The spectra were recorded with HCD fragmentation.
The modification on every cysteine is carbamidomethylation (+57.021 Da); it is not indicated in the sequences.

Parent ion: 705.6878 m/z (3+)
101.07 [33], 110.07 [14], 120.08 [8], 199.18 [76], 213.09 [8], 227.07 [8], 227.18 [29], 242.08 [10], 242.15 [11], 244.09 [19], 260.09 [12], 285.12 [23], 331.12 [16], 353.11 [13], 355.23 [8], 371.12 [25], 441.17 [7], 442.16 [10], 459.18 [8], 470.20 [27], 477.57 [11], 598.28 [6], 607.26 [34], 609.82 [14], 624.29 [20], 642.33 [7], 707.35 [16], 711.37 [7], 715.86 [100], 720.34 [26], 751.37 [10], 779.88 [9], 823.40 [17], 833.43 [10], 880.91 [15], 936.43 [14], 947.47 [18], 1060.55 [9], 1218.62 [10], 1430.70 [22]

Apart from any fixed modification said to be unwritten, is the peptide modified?
No, none.

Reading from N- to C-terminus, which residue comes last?
That is glutamate (E).

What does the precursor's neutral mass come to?
Result 2114.042 Da; calc: (m/z − 1.00728) × 3.

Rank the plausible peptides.
  LLQDSGAPDGTLNIIHGQHE (prob. 99%)

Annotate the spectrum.
101.07: immonium Q, 110.07: immonium H, 199.18: a2, 213.09: internal PD, 227.18: b2, 242.08: internal DSG-H2O, 242.15: internal LQ, 244.09: internal QD, 260.09: internal DSG, 285.12: y2, 331.12: internal QDS, 355.23: b3, 470.20: y4, 598.28: internal PDGTLN, 607.26: y5, 609.82: y11²⁺, 707.35: y13-NH3²⁺, 715.86: y13²⁺, 720.34: y6, 751.37: y14²⁺, 779.88: y15²⁺, 823.40: y16²⁺, 833.43: y7, 880.91: y17²⁺, 947.47: y8, 1060.55: y9, 1218.62: y11, 1430.70: y13

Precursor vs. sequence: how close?
A theoretical m/z of 705.6870 puts the error at +1.1 ppm.